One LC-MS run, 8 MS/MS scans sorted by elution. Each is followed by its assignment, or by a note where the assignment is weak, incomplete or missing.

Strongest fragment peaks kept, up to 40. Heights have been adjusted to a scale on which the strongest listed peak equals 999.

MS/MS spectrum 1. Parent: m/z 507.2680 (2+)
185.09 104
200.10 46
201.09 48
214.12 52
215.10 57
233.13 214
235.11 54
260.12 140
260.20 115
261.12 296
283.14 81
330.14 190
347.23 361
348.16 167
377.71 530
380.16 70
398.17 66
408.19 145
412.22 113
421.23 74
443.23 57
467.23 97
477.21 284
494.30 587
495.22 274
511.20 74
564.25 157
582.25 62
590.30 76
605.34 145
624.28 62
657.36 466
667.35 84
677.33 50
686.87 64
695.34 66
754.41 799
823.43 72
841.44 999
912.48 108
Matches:
- TASPYFSIK	0.99
PTMs: none; Intensity explained: 79%; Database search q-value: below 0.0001
Ion assignments:
185.09 104 internal-SP
200.10 46 ?
201.09 48 ?
214.12 52 ?
215.10 57 ?
233.13 214 internal-PY-CO
235.11 54 internal-FS
260.12 140 b3
260.20 115 y2
261.12 296 internal-PY
283.14 81 ?
330.14 190 internal-SPY-H2O
347.23 361 y3
348.16 167 internal-SPY
377.71 530 y6(2+)
380.16 70 internal-YFS-H2O
398.17 66 internal-YFS
408.19 145 internal-PYF
412.22 113 y7-H2O(2+)
421.23 74 y7(2+)
443.23 57 ?
467.23 97 ?
477.21 284 ?
494.30 587 y4
495.22 274 internal-SPYF
511.20 74 ?
564.25 157 ?
582.25 62 ?
590.30 76 ?
605.34 145 ?
624.28 62 ?
657.36 466 y5
667.35 84 ?
677.33 50 ?
686.87 64 ?
695.34 66 ?
754.41 799 y6
823.43 72 y7-H2O
841.44 999 y7
912.48 108 y8

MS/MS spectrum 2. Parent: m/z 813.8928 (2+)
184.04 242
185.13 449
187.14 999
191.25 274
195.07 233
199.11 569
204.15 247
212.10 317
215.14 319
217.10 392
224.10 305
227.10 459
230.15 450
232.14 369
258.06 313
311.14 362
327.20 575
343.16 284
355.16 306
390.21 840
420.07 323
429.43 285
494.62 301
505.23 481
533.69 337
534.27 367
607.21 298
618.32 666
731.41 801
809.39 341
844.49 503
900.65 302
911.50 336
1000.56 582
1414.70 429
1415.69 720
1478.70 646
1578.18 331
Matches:
- FSATDNM(+15.99)LIIDAGSR	0.90
PTMs: oxidation on M7; Intensity explained: 23%; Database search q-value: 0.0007
Ion assignments:
184.04 242 ?
185.13 449 ?
187.14 999 ?
191.25 274 ?
195.07 233 ?
199.11 569 ?
204.15 247 ?
212.10 317 ?
215.14 319 ?
217.10 392 b2-H2O
224.10 305 ?
227.10 459 ?
230.15 450 ?
232.14 369 ?
258.06 313 ?
311.14 362 ?
327.20 575 ?
343.16 284 ?
355.16 306 ?
390.21 840 y4
420.07 323 ?
429.43 285 ?
494.62 301 ?
505.23 481 y5
533.69 337 ?
534.27 367 ?
607.21 298 ?
618.32 666 y6
731.41 801 y7
809.39 341 ?
844.49 503 y8
900.65 302 ?
911.50 336 ?
1000.56 582 ?
1414.70 429 ?
1415.69 720 ?
1478.70 646 ?
1578.18 331 ?

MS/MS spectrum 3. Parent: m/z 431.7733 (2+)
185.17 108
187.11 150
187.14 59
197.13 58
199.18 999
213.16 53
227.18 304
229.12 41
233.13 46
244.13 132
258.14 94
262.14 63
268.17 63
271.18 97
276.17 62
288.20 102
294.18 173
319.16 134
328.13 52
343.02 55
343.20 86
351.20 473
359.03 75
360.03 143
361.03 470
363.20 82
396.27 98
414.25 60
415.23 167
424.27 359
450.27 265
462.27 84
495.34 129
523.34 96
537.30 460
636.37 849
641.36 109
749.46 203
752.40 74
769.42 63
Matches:
- LLVSVGFK	0.99
PTMs: none; Intensity explained: 60%; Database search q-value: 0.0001
Ion assignments:
185.17 108 internal-LV-CO
187.11 150 internal-VS
187.14 59 ?
197.13 58 ?
199.18 999 a2
213.16 53 internal-LV
227.18 304 b2
229.12 41 ?
233.13 46 ?
244.13 132 internal-SVG
258.14 94 ?
262.14 63 ?
268.17 63 ?
271.18 97 ?
276.17 62 y2-H2O
288.20 102 ?
294.18 173 y2
319.16 134 ?
328.13 52 ?
343.02 55 ?
343.20 86 internal-VSVG
351.20 473 y3
359.03 75 ?
360.03 143 ?
361.03 470 ?
363.20 82 ?
396.27 98 ?
414.25 60 ?
415.23 167 ?
424.27 359 ?
450.27 265 y4
462.27 84 ?
495.34 129 ?
523.34 96 ?
537.30 460 y5
636.37 849 y6
641.36 109 ?
749.46 203 y7
752.40 74 ?
769.42 63 ?

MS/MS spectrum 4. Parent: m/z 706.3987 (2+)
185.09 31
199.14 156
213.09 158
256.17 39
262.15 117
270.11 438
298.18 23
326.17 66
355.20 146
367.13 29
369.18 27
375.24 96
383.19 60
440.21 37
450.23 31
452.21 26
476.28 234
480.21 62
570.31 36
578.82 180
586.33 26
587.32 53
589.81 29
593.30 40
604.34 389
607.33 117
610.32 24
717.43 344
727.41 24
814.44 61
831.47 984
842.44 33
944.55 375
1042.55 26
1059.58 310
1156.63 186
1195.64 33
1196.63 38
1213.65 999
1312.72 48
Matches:
- VVGPDINLQTLSR	0.99
PTMs: none; Intensity explained: 93%; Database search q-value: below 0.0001
Ion assignments:
185.09 31 internal-PD-CO
199.14 156 b2
213.09 158 internal-PD
256.17 39 b3
262.15 117 y2
270.11 438 internal-GPD
298.18 23 ?
326.17 66 internal-PDI
355.20 146 ?
367.13 29 ?
369.18 27 internal-VGPD
375.24 96 y3
383.19 60 internal-GPDI
440.21 37 internal-PDIN
450.23 31 b5-H2O
452.21 26 ?
476.28 234 y4
480.21 62 ?
570.31 36 y10-NH3(2+)
578.82 180 y10(2+)
586.33 26 y5-H2O
587.32 53 y5-NH3
589.81 29 ?
593.30 40 ?
604.34 389 y5
607.33 117 y11(2+)
610.32 24 ?
717.43 344 y6
727.41 24 ?
814.44 61 y7-NH3
831.47 984 y7
842.44 33 ?
944.55 375 y8
1042.55 26 y9-NH3
1059.58 310 y9
1156.63 186 y10
1195.64 33 y11-H2O
1196.63 38 y11-NH3
1213.65 999 y11
1312.72 48 y12

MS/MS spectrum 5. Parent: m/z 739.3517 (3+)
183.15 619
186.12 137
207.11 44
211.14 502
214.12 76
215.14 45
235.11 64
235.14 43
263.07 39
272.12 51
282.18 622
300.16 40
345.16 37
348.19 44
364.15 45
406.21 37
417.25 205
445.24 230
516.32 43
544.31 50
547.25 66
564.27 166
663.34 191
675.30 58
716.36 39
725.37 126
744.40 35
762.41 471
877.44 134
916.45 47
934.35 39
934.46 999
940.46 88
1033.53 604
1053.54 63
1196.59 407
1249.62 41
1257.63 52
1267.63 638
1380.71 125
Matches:
- NVMADLEADGFISQPHTSAGR	0.90
PTMs: none; Intensity explained: 8%; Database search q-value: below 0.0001
Ion assignments:
183.15 619 ?
186.12 137 a2
207.11 44 ?
211.14 502 ?
214.12 76 b2
215.14 45 ?
235.11 64 ?
235.14 43 ?
263.07 39 ?
272.12 51 ?
282.18 622 ?
300.16 40 ?
345.16 37 b3
348.19 44 ?
364.15 45 ?
406.21 37 ?
417.25 205 ?
445.24 230 ?
516.32 43 ?
544.31 50 ?
547.25 66 ?
564.27 166 ?
663.34 191 ?
675.30 58 ?
716.36 39 ?
725.37 126 y7
744.40 35 ?
762.41 471 ?
877.44 134 ?
916.45 47 ?
934.35 39 ?
934.46 999 ?
940.46 88 y9
1033.53 604 ?
1053.54 63 y10
1196.59 407 ?
1249.62 41 ?
1257.63 52 y12
1267.63 638 ?
1380.71 125 ?

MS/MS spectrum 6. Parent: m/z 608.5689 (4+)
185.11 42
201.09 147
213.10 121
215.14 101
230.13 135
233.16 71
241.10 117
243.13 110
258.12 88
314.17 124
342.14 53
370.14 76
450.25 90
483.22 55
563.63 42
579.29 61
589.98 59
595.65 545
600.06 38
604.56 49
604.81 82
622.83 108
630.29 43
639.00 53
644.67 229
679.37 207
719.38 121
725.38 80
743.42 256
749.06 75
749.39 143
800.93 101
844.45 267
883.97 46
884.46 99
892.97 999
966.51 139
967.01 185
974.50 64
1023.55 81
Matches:
- WAELFPSDKLNRPAQVEAGFR	0.98
PTMs: none; Intensity explained: 80%; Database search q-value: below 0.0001
Ion assignments:
185.11 42 ?
201.09 147 internal-AE
213.10 121 ?
215.14 101 internal-EL-CO
230.13 135 a2
233.16 71 ?
241.10 117 ?
243.13 110 internal-EL
258.12 88 b2
314.17 124 internal-AEL
342.14 53 ?
370.14 76 ?
450.25 90 y4
483.22 55 ?
563.63 42 ?
579.29 61 y5
589.98 59 ?
595.65 545 y16(3+)
600.06 38 ?
604.56 49 ?
604.81 82 ?
622.83 108 y11(2+)
630.29 43 ?
639.00 53 ?
644.67 229 y17(3+)
679.37 207 y12(2+)
719.38 121 ?
725.38 80 y19(3+)
743.42 256 y13(2+)
749.06 75 y20(3+)
749.39 143 y20(3+) M+1
800.93 101 y14(2+)
844.45 267 y15(2+)
883.97 46 y16-H2O(2+)
884.46 99 y16-NH3(2+)
892.97 999 y16(2+)
966.51 139 y17(2+)
967.01 185 y17(2+) M+1
974.50 64 y9
1023.55 81 ?

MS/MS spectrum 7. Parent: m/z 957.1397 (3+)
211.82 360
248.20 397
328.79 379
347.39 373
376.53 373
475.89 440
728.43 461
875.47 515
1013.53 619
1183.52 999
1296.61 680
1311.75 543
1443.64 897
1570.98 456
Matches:
- (-17.03)-QNVSEELRDEIM(+15.99)PNNIIM(+15.99)IGPTGVGK	0.60
- anything else	0.40
Ion assignments:
211.82 360 ?
248.20 397 ?
328.79 379 ?
347.39 373 ?
376.53 373 ?
475.89 440 ?
728.43 461 y8
875.47 515 y9
1013.53 619 ?
1183.52 999 b10
1296.61 680 b11
1311.75 543 ?
1443.64 897 b12
1570.98 456 ?

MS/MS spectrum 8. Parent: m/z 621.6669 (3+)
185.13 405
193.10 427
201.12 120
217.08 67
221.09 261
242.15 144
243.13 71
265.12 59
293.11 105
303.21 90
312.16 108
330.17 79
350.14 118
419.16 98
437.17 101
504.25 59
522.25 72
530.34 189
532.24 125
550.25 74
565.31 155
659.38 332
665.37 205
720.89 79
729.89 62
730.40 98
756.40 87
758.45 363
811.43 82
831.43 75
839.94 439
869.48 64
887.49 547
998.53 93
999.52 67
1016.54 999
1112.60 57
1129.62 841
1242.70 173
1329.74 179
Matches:
- ALGYESLLEEVENIKR	0.99
PTMs: none; Intensity explained: 92%; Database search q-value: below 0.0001
Ion assignments:
185.13 405 b2
193.10 427 internal-GY-CO
201.12 120 internal-SL
217.08 67 internal-ES
221.09 261 internal-GY
242.15 144 b3
243.13 71 internal-LE
265.12 59 internal-YE-CO
293.11 105 internal-YE
303.21 90 y2
312.16 108 internal-ESL-H2O
330.17 79 internal-ESL
350.14 118 internal-GYE
419.16 98 ?
437.17 101 internal-GYES
504.25 59 ?
522.25 72 ?
530.34 189 y4
532.24 125 ?
550.25 74 ?
565.31 155 y9(2+)
659.38 332 y5
665.37 205 y11(2+)
720.89 79 y12-H2O(2+)
729.89 62 y12(2+)
730.40 98 y12(2+) M+1
756.40 87 ?
758.45 363 y6
811.43 82 y13(2+)
831.43 75 ?
839.94 439 y14(2+)
869.48 64 y7-H2O
887.49 547 y7
998.53 93 y8-H2O
999.52 67 y8-NH3
1016.54 999 y8
1112.60 57 y9-NH3
1129.62 841 y9
1242.70 173 y10
1329.74 179 y11

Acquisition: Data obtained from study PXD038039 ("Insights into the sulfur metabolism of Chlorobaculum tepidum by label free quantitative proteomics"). This one is from Chlorobaculum tepidum TLS. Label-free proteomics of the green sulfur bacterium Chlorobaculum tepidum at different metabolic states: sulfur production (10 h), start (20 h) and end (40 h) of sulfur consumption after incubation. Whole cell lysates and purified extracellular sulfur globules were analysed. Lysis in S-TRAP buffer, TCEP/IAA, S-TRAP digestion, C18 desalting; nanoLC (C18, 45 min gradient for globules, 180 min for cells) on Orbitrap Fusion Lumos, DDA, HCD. The sample: material: whole cell lysate; time: 40 hours post incubation. For digestion, trypsin was used. Fragmentation | HCD.